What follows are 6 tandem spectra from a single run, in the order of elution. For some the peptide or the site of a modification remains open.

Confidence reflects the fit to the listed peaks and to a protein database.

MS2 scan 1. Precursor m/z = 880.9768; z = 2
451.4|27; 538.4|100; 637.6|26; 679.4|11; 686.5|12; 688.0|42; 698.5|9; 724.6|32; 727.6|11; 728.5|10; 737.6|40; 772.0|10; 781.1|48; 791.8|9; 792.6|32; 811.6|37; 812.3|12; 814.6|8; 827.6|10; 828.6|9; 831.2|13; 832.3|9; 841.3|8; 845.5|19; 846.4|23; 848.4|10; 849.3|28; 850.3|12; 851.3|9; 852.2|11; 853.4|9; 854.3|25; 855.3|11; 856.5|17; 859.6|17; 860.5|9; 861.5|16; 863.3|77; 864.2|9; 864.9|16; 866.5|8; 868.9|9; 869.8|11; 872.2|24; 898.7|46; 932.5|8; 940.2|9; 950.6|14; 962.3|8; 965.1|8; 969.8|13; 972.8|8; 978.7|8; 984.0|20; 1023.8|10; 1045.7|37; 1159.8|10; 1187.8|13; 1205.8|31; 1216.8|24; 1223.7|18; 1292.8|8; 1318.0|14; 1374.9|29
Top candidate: VTSVGTGNFSSSVSK[TMTpro]
Certainty: 0.99
Theoretical neutral mass: 1759.9277 Da | From protein: Ligand-dependent nuclear receptor-interacting factor 1 (LRIF1, Q5T3J3) | Protein positions: 120-134
Fragment assignments:
451.4 → y1
538.4 → y2
637.6 → y3
688.0 → y11++
698.5 → b8-H2O
724.6 → y4
737.6 → y12++
781.1 → y13++
811.6 → y5
845.5 → b9-H2O
872.2 → precursor-H2O++
898.7 → y6
932.5 → b10-H2O
950.6 → b10
1045.7 → y7
1159.8 → y8
1205.8 → b13-H2O
1216.8 → y9
1223.7 → b13
1292.8 → b14-H2O
1318.0 → y10
1374.9 → y11

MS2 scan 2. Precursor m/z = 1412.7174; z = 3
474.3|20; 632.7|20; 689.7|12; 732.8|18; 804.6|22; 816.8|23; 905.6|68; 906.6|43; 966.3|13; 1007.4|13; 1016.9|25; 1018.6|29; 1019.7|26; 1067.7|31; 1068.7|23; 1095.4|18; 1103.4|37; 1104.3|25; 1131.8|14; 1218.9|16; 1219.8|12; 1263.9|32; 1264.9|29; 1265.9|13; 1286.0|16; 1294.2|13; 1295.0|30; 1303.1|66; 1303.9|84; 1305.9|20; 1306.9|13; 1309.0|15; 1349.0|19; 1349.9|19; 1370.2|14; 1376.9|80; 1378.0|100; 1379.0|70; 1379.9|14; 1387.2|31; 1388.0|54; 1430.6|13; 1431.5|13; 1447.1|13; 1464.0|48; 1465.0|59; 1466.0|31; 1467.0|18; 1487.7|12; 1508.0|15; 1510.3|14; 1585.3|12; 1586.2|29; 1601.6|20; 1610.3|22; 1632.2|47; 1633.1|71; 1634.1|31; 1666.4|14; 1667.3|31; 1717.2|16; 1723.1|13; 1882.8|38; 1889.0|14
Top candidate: [TMTpro]-R[Deamidated]PSFSSTPVISPAPNSTPANSNTNSNSSLITSQDAVER
Certainty: 0.65
Close rivals: [TMTpro]-RPSFSSTPVISPAPNSTPANSNTNSN[Deamidated]SSLITSQDAVER [0.15]
Too few site-determining ions to place the modification firmly.
Fragment assignments under the best match:
474.3 → y4
689.7 → b10++
804.6 → y7
905.6 → y8
906.6 → y8 isotope
966.3 → b16++
1016.9 → b17++
1018.6 → y9
1103.4 → y21++
1131.8 → y10
1218.9 → y11
1219.8 → y11 isotope
1305.9 → y12
1306.9 → y12 isotope
1309.0 → b23++
1378.0 → b10
1379.0 → b10 isotope
1430.6 → y28++
1465.0 → b11
1466.0 → b11 isotope
1633.1 → b13
1634.1 → b13 isotope
1666.4 → b30++
1717.2 → b31++

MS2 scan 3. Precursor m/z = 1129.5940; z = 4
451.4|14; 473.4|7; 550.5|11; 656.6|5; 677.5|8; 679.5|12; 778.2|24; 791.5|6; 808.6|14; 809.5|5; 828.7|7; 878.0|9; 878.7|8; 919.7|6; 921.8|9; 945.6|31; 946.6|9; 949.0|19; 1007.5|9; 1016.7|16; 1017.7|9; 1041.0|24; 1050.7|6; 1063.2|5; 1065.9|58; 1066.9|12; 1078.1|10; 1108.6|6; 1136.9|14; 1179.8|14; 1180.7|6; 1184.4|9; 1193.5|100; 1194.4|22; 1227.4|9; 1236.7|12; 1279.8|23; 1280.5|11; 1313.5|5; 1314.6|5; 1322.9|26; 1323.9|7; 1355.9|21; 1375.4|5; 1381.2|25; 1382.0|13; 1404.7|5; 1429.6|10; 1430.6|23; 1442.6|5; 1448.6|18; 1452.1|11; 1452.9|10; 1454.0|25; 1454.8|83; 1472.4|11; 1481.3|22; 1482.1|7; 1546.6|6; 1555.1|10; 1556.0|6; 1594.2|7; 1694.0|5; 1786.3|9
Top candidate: [TMTpro]-SWVNQMESQ[Deamidated]TGEASK[TMTpro]LPYDVTPEQALAHEEVK[TMTpro]
Certainty: 0.65
Close rivals: [TMTpro]-SWVN[Deamidated]QMESQTGEASK[TMTpro]LPYDVTPEQALAHEEVK[TMTpro] [0.10]; [TMTpro]-SWVNQ[Deamidated]MESQTGEASK[TMTpro]LPYDVTPEQALAHEEVK[TMTpro] [0.05]
Too few site-determining ions to place the modification firmly.
Fragment assignments under the best match:
451.4 → y1
473.4 → y5++
550.5 → y2
677.5 → b3
679.5 → y3
778.2 → y11++
791.5 → b4
808.6 → y4
809.5 → y4 isotope
828.7 → y12++
919.7 → b5
921.8 → y19+++
945.6 → y5
946.6 → y5 isotope
1007.5 → y22+++
1016.7 → y6
1017.7 → y6 isotope
1041.0 → y23+++
1050.7 → b6
1065.9 → y16++
1179.8 → b7
1180.7 → b7 isotope
1193.5 → b16++
1313.5 → y30+++
1322.9 → b30+++
1355.9 → b31+++
1430.6 → b20++
1472.4 → b21-H2O++
1481.3 → b21++
1555.1 → y11
1556.0 → y11 isotope
1694.0 → b25++
1786.3 → b27++

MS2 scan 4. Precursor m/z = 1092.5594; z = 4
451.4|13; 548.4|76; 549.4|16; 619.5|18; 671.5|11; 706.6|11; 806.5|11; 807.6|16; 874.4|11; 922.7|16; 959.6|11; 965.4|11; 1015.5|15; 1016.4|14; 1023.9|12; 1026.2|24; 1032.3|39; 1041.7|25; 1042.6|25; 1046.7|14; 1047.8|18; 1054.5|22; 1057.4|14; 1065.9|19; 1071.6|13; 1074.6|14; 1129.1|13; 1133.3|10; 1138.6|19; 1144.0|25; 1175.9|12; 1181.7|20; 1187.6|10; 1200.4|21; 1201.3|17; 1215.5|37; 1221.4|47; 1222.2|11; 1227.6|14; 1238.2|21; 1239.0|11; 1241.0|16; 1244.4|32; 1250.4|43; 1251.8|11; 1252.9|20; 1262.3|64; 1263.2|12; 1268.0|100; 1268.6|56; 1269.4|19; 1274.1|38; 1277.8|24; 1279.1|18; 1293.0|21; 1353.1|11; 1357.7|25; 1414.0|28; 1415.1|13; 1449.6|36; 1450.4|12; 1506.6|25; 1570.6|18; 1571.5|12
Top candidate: [TMTpro]-AQ[Deamidated]PLEDLASFQELSQTPGHTEELANGAADSFTSAPK[TMTpro]
Certainty: 0.20
Close rivals: [TMTpro]-AQPLEDLASFQ[Deamidated]ELSQTPGHTEELANGAADSFTSAPK[TMTpro] [0.10]; [TMTpro]-AQPLEDLASFQELSQ[Deamidated]TPGHTEELANGAADSFTSAPK[TMTpro] [0.05]
Too few site-determining ions to place the modification firmly.
Fragment assignments under the best match:
451.4 → y1
548.4 → y2
549.4 → y2 isotope
619.5 → y3
706.6 → y4
807.6 → y5
959.6 → b6
1041.7 → y7
1046.7 → y27+++
1138.6 → y8-H2O
1227.6 → y9
1357.7 → b22++
1449.6 → b24++

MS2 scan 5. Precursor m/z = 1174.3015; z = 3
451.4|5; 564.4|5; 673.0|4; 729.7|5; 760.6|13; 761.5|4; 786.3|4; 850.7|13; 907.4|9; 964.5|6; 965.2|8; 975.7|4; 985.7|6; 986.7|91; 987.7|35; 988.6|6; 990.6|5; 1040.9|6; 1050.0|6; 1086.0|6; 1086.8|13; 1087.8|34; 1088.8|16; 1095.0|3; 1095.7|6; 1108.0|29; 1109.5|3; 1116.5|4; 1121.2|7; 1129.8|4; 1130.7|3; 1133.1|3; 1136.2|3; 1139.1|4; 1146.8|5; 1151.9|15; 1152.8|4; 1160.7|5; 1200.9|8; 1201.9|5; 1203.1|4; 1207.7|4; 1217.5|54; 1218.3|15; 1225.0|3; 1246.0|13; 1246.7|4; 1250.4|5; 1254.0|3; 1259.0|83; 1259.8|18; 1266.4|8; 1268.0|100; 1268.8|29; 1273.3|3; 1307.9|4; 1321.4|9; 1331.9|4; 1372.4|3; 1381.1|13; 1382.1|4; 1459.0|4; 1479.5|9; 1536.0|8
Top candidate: [TMTpro]-QHFIQ[Deamidated]EEQILEIDC[Carbamidomethyl]TMLTPEPVLK[TMTpro]
Certainty: 0.35
Close rivals: [TMTpro]-Q[Deamidated]HFIQEEQILEIDC[Carbamidomethyl]TMLTPEPVLK[TMTpro] [0.25]; [TMTpro]-QHFIQEEQILEIDC[Carbamidomethyl]TMLTPEPVLK[TMTpro] with an M+1 precursor [0.25]; [TMTpro]-QHFIQEEQ[Deamidated]ILEIDC[Carbamidomethyl]TMLTPEPVLK[TMTpro] [0.10]
From protein: Glycine--tRNA ligase (GARS1, P41250) | Protein positions: 167-190
Fragment assignments under the best match:
451.4 → y1
564.4 → y2
760.6 → y4
761.5 → y4 isotope
907.4 → b12++
965.2 → b13++
975.7 → y14++
986.7 → y6
987.7 → y6 isotope
1086.8 → b15-H2O++
1087.8 → y7
1095.7 → b15++
1200.9 → y8
1201.9 → y8 isotope
1217.5 → y18++ or b17++
1268.0 → b18++
1331.9 → y9
1381.1 → b20++
1459.0 → b9
1479.5 → b22++
1536.0 → b23++ or y23-H2O++

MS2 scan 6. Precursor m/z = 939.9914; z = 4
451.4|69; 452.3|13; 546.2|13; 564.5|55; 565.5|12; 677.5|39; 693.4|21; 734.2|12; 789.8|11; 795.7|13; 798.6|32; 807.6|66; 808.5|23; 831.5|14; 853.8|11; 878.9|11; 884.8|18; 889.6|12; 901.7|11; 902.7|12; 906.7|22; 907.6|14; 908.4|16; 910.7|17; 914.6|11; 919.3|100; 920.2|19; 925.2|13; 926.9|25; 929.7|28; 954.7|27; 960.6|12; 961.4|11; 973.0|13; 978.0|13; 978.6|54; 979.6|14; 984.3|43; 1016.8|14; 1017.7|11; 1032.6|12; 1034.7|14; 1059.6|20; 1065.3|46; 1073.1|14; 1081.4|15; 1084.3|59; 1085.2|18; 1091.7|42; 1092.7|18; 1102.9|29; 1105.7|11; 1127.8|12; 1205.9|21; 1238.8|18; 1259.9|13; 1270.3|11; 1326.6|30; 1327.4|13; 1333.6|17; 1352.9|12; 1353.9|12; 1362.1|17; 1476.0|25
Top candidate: [TMTpro]-GAEDPGFIFNNEQLAQMNEQLAQVNELK[TMTpro] with an M+1 precursor
Certainty: 0.50
Close rivals: [TMTpro]-GAEDPGFIFN[Deamidated]NEQLAQMNEQLAQVNELK[TMTpro] [0.25]; [TMTpro]-GAEDPGFIFNN[Deamidated]EQLAQMNEQLAQVNELK[TMTpro] [0.20]
Either deamidation, or the instrument picked a heavier isotope.
From protein: Shugoshin 2 (SGO2, Q562F6) | Protein positions: 444-471
Fragment assignments under the best match:
451.4 → y1
452.3 → y1 isotope
564.5 → y2
565.5 → y2 isotope
677.5 → b4
693.4 → y3
795.7 → y11++
798.6 → b12++
807.6 → y4
808.5 → y4 isotope
831.5 → b6
906.7 → y5
907.6 → y5 isotope
919.3 → b14++
925.2 → y13++
954.7 → b15++
960.6 → y14++ or b7-H2O
978.6 → b7
979.6 → b7 isotope
1034.7 → y6
1081.4 → y16++
1084.3 → b17++
1091.7 → b8
1092.7 → b8 isotope
1105.7 → y7
1205.9 → b19++
1238.8 → b9
1259.9 → y19++
1326.6 → b21++
1333.6 → y20++
1352.9 → b22-H2O++ or b10
1362.1 → b22++
1476.0 → y10

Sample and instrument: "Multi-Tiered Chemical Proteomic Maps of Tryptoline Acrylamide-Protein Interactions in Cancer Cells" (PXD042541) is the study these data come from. This one is from Homo sapiens. Sample details: strain: Ramos; material: cells. Digestion of the proteins employed trypsin. MS/MS fragmentation: CID. Fragment masses are of low resolution, good to about 0.5 m/z.